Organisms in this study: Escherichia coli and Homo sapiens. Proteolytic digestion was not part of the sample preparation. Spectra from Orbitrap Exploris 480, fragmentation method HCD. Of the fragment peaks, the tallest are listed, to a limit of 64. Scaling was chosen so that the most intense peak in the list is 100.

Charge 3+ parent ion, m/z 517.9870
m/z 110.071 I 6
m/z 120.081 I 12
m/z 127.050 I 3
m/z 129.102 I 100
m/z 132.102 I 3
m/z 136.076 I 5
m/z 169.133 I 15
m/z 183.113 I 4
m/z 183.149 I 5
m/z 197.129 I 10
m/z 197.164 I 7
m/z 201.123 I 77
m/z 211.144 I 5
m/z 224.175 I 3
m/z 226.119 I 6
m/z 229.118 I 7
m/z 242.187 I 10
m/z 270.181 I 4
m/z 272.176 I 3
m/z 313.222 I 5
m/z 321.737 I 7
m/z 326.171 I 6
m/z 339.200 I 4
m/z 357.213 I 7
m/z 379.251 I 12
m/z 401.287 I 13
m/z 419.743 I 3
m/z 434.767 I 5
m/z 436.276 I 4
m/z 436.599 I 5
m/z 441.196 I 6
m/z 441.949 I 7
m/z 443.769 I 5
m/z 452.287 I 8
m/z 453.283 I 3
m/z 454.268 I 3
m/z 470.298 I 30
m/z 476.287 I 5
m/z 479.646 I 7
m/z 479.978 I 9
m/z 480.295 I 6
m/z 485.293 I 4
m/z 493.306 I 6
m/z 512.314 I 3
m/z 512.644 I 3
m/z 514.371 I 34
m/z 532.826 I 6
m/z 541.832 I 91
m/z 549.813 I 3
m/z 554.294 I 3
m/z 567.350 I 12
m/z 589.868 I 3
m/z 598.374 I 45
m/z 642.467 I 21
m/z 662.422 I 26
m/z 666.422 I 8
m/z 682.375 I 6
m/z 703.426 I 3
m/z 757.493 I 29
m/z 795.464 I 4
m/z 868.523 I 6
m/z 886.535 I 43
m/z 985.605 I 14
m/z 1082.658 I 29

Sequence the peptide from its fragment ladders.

From precursor m/z 517.9870 and charge 3+, the neutral mass comes to 1550.939 Da.

y fragments, read from the C-terminus, starting with one water and one proton (19.018):
y1 132.102: +113.084 = L/I
y3 401.287: +269.185 = perhaps L/I + R (order unknown)
y4 514.371: +113.084 = L/I
y5 642.467: +128.096 = K
y6 757.493: +115.026 = D
y7 886.535: +129.042 = E
y8 985.605: +99.070 = V
y9 1082.658: +97.053 = P
Remainder from the last y ion to MH+: 469.29 = an unresolved gap

Starting from a proton (1.007), the b series reads from the N-terminus:
b2 229.118: +228.111 = perhaps D + L/I, or E + V, or M + P (order unknown)
b3 357.213: +128.095 = K
b4 470.298: +113.085 = L/I
b5 567.350: +97.052 = P
b6 666.422: +99.072 = V
b7 795.464: +129.042 = E

That gives [228.111 Da]KLPVEDKL[269.185 Da]L; these steps do not settle the rest. I and L are not distinguished.

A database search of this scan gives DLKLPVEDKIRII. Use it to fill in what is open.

Gap 228.111 -> DL (228.111)
Gap 269.185 -> RI (269.185)
The peptide's calculated mass is 1550.940 Da.

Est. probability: 0.99
Matched peaks: 541.832 y9²⁺; 201.123 a2; 598.374 y10²⁺; 886.535 y7; 514.371 y4; 470.298 b4; 757.493 y6; 1082.658 y9; 662.422 y11²⁺; 642.467 y5; 169.133 internal-PV-CO; 985.605 y8; 401.287 y3; 379.251 y6²⁺; 567.350 b5; 197.129 internal-PV; 242.187 internal-LK; 479.978 y12³⁺ iso1; 452.287 b4-H2O; 666.422 b6; 479.646 y12³⁺; 441.949 y11³⁺; 321.737 y5²⁺; 229.118 b2; 357.213 b3; 532.826 y9-H2O²⁺; 326.171 internal-PVE; 682.375 internal-PVEDKI; 868.523 y7-H2O; 493.306 y8²⁺; 441.196 internal-PVED; 434.767 y7-H2O²⁺; 211.144 internal-LP; 443.769 y7²⁺; 313.222 y5-NH3²⁺; 183.149 internal-LP-CO; 339.200 b3-H2O; 795.464 b7; 132.102 y1; 512.644 precursor-NH3³⁺ iso1; 512.314 precursor-NH3³⁺